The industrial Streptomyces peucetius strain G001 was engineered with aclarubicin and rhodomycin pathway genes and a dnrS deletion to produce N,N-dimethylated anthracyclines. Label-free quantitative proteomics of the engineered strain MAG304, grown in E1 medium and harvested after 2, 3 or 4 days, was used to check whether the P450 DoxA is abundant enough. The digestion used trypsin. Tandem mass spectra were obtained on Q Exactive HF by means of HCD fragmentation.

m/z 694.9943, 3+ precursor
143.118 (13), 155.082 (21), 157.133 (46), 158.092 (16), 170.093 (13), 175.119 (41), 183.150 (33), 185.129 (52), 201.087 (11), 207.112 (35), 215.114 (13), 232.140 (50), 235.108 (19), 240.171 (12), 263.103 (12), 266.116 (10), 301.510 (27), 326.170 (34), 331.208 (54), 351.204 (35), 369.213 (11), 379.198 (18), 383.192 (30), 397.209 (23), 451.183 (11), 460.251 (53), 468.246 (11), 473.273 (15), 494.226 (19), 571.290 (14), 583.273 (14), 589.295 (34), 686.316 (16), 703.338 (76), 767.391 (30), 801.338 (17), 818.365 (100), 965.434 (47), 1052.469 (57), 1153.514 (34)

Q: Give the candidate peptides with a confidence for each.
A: {"LAEGPIDAYTSFDNEEVGR": 0.99}

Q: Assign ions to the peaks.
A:
y7: 818.365
y6: 703.338
y9: 1052.469
y3: 331.208
y4: 460.251
b2: 185.129
y2: 232.140
y8: 965.434
a2: 157.133
y1: 175.119
internal AY-CO: 207.112
y10: 1153.514
internal PID: 326.170
y5: 589.295
b8: 767.391
internal GPID: 383.192
internal EGPI: 397.209
internal GP: 155.082
internal AY: 235.108
y7-NH3: 801.338
y6-NH3: 686.316
y1-NH3: 158.092
y5-H2O: 571.290
y2-NH3: 215.114
internal FD: 263.103
internal AE: 201.087
b5: 468.246
internal DAYT: 451.183